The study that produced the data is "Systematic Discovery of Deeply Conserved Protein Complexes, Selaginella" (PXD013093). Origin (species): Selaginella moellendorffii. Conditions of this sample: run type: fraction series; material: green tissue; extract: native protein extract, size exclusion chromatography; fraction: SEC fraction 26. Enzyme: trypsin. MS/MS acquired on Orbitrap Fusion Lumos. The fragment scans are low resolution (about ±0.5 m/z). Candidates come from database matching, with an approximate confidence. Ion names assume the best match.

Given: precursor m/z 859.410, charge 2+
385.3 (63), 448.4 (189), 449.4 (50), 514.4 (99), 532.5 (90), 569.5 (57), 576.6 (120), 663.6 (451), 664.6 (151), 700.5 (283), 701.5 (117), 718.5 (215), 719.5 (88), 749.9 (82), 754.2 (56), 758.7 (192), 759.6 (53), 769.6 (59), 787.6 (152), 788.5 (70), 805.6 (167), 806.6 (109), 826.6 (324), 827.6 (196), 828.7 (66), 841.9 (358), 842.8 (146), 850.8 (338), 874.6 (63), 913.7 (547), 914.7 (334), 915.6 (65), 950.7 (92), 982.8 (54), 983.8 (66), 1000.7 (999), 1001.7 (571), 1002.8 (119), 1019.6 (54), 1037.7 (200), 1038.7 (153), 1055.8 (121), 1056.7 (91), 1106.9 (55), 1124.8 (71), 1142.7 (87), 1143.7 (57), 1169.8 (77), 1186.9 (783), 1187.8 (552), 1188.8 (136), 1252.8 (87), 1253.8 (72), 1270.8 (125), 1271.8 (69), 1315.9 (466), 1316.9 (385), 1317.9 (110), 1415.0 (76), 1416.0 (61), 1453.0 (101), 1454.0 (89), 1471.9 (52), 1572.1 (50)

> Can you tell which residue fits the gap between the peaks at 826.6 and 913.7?
For a gap of 87.1, the match is serine (S), with residue mass 87.0.

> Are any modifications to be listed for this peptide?
Nope.

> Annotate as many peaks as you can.
y4: 448.4
y5 +Q: 576.6
y6 +S: 663.6
y7 +Y: 826.6
y8 +S: 913.7
y9 +S: 1000.7
y10 +W: 1186.9
y11 +E: 1315.9
y12 +V: 1415.0
y13++ +T: 758.7
b5: 532.5
b6 +W: 718.5
b7 +S: 805.6
b9 +SY: 1055.8
b10 +S: 1142.7
b11 +Q: 1270.8
y9-H2O: 982.8
y9-NH3: 983.8
y10-NH3: 1169.8
b4-H2O: 385.3
b5-H2O: 514.4
b6-H2O: 700.5
b7-H2O: 787.6
b8-H2O: 874.6
b9-H2O: 1037.7
b11-H2O: 1252.8
precursor-H2O++: 850.8
y4 isotope: 449.4
y6 isotope: 664.6
b6-H2O isotope: 701.5
b6 isotope: 719.5
b7-H2O isotope: 788.5
b7 isotope: 806.6
y7 isotope: 827.6
y8 isotope: 914.7
y9 isotope: 1001.7
b9-H2O isotope: 1038.7
b9 isotope: 1056.7
b10 isotope: 1143.7
y10 isotope: 1187.8
b11 isotope: 1271.8
y11 isotope: 1316.9
y12 isotope: 1416.0

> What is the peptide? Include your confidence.
AMTVEWSSYSQSLTK [near certain, 99%]